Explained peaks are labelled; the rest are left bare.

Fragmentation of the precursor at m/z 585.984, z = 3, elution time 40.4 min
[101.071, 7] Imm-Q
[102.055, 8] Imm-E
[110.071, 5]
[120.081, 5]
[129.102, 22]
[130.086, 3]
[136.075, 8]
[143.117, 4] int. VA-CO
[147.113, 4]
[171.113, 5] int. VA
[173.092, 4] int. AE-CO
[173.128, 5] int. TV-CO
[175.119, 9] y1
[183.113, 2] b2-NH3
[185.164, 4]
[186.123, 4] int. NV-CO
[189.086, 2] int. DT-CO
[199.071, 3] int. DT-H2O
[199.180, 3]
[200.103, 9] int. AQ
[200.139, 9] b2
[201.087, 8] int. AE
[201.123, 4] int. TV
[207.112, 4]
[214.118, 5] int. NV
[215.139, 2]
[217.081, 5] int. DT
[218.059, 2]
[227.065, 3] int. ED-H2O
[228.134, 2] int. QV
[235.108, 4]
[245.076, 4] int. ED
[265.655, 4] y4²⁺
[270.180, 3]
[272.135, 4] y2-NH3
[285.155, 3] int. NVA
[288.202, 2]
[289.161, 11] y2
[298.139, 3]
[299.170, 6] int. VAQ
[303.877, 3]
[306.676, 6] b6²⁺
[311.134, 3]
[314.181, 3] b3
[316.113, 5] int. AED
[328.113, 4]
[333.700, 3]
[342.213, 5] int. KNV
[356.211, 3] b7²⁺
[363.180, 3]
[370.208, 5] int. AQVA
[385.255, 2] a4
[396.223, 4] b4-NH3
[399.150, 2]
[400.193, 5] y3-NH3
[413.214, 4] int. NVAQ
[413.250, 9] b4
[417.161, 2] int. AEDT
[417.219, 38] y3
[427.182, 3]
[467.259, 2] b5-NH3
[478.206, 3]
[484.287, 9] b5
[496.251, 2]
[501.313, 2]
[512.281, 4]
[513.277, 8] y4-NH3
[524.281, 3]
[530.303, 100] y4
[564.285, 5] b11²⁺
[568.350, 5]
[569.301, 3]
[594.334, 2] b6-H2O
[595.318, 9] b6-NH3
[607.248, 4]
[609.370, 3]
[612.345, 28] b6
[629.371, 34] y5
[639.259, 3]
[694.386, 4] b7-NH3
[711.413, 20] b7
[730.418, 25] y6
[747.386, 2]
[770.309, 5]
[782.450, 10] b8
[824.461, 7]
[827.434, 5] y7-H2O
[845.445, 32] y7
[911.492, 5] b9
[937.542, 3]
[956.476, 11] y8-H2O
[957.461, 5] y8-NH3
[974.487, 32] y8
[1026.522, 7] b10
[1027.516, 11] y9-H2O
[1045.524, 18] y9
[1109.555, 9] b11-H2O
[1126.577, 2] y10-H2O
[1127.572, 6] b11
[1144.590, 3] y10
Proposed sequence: AKNVAQVAEDTVLQNR 0.95; KANVAQVAEDTVLQNR 0.05
Formula: C73H126N24O26
Matched intensity: 81%
Bond coverage: 14 of 15
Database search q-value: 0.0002
Source protein: Talin-2 (TLN2, Q9Y4G6)
Location: 689-704

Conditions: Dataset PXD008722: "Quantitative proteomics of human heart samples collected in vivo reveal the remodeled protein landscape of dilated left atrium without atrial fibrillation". The sample originates from Homo sapiens. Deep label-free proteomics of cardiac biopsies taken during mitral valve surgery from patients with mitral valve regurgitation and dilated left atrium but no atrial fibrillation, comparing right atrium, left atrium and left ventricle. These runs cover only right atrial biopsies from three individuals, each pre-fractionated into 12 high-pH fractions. Experimental condition: material: right atrium biopsy; clinical group: mitral valve regurgitation; fraction: 11. Enzymatic digestion was performed using trypsin. Instrument: Q Exactive; fragmentation: HCD.